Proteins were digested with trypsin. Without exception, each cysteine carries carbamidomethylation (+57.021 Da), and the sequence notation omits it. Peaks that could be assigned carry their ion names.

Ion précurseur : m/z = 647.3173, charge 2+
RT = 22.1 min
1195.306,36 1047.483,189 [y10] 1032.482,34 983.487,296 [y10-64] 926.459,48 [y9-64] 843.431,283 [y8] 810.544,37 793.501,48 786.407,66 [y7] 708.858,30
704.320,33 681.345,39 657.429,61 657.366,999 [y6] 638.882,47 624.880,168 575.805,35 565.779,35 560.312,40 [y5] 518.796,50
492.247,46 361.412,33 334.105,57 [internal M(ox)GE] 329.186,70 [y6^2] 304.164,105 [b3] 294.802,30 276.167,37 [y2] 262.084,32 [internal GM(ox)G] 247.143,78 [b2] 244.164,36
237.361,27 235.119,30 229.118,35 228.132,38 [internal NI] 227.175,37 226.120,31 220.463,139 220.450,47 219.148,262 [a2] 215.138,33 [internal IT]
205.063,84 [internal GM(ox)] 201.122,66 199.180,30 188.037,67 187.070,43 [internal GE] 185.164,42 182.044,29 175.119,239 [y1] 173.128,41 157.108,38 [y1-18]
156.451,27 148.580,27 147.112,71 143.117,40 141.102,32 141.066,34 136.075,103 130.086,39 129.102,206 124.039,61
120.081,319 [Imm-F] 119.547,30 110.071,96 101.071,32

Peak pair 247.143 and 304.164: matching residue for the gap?
The gap equals 57.021 and corresponds to glycine (G), which has a residue mass of 57.021.

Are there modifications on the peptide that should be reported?
Modified: yes (oxidation on M4).

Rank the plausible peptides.
1. VFGM(ox)GEPGNITR, probability 99%

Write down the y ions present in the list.
y1, y2, y5, y6, y7, y8 and y10.

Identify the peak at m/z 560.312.
The peak at m/z 560.312 is the ion y5, which here means the last 5 residues (GNITR), charge 1+.

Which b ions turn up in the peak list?
b2 and b3.

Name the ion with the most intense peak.
m/z: 657.366 | Ion: y6 | Description: the last 6 residues (PGNITR), charge 1+